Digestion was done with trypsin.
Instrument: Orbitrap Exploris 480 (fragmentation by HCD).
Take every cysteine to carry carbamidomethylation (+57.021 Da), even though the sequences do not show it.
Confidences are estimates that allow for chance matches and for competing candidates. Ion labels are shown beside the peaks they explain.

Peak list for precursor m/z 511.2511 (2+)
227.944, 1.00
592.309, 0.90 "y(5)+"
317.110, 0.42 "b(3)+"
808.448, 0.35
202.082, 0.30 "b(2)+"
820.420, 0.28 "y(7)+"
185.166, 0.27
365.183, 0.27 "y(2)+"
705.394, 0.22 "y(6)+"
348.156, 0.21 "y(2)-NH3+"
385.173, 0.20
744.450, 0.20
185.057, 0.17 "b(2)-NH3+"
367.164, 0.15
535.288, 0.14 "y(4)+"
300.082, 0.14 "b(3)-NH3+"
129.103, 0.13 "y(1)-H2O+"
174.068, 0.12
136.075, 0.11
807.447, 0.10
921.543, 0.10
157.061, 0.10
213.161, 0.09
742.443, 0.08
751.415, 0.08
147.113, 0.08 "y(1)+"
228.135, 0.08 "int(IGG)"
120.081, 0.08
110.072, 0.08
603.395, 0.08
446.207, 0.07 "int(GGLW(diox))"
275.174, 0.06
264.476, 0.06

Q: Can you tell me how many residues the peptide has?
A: 9 residues.

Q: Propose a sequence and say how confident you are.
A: SNDIGGLW(diox)K
Conf.: fairly high, 90%

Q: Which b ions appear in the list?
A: b2 and b3.

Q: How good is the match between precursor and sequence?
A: Against the calculated m/z of 511.2511, the error is 0.0 ppm.

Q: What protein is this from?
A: Dimethylaniline monooxygenase [N-oxide-forming] 3 (LOC101711325, G5BGT6, Heterocephalus glaber), residues 34 to 42.

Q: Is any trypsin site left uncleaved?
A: No site was missed.